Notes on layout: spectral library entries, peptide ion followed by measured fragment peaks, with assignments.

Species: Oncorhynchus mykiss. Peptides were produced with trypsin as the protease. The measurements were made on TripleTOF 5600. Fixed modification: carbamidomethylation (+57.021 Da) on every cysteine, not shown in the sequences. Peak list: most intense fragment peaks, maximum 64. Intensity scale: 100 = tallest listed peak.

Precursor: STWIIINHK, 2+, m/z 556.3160
201.131 (4), 202.077 (4), 209.149 (2), 211.116 (2), 212.101 (2), 226.152 (2),
227.165 (6), 228.173 (2), 235.083 (5), 242.139 (4), 245.115 (5), 252.117 (9),
255.144 (8), 262.140 (14), 266.155 (5), 270.126 (8), 272.180 (13), 284.164 (17),
300.171 (7) "internal WI", 342.134 (9), 357.157 (34) "b3-H2O+", 375.161 (18) "b3+", 381.194 (10) "y3-NH3+", 398.219 (31) "y3+",
409.197 (12), 410.166 (6), 421.249 (6), 462.283 (16) "y7++", 478.284 (10), 488.243 (19) "b4+",
489.236 (6), 494.265 (6) "y4-NH3+", 511.298 (22) "y4+", 512.802 (6) "y8++", 591.363 (9), 607.361 (9) "y5-NH3+",
624.380 (100) "y5+", 625.402 (9), 690.398 (9), 691.403 (9), 719.457 (5), 720.447 (9) "y6-NH3+",
737.470 (62) "y6+", 748.389 (5), 763.337 (4), 766.333 (6), 777.411 (5), 793.442 (4),
796.424 (5), 872.476 (4), 905.555 (4), 906.525 (11) "y7-NH3+", 909.489 (4), 923.550 (32) "y7+",
941.485 (2), 1067.404 (2), 1070.570 (2), 1122.451 (2), 1149.643 (4), 1150.630 (1),
1179.671 (2), 1220.652 (2), 1224.596 (2), 1388.752 (1)
Match confidence: very high, 99%

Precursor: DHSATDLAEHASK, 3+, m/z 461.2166
207.084 (9), 209.101 (13) "internal HA", 213.090 (9), 221.106 (9), 227.158 (9), 231.100 (9),
236.058 (13), 239.146 (9), 244.165 (18), 245.166 (18), 253.090 (40) "b2+", 261.194 (13),
286.142 (13) "y5++", 296.131 (13), 322.114 (27) "b3-H2O+", 340.130 (23) "b3+", 348.232 (18), 377.199 (31),
378.705 (18), 411.152 (18), 442.249 (23) "y4+", 443.302 (31), 449.534 (18), 494.206 (18) "b5-H2O+",
512.208 (27) "b5+", 571.284 (41) "y5+", 612.303 (13), 624.309 (27) "y6-H2O+", 627.234 (100) "b6+", 634.294 (27),
642.316 (59) "y6+", 676.378 (22), 677.376 (71), 691.289 (31), 702.354 (9), 733.389 (13),
740.323 (14) "b7+", 755.401 (26) "y7+", 793.352 (18) "b8-H2O+", 811.362 (9) "b8+", 821.374 (19), 922.406 (9) "b9-H2O+",
941.368 (9), 983.426 (4), 983.479 (4), 1106.399 (4), 1186.632 (5)
Match confidence: very high, 99%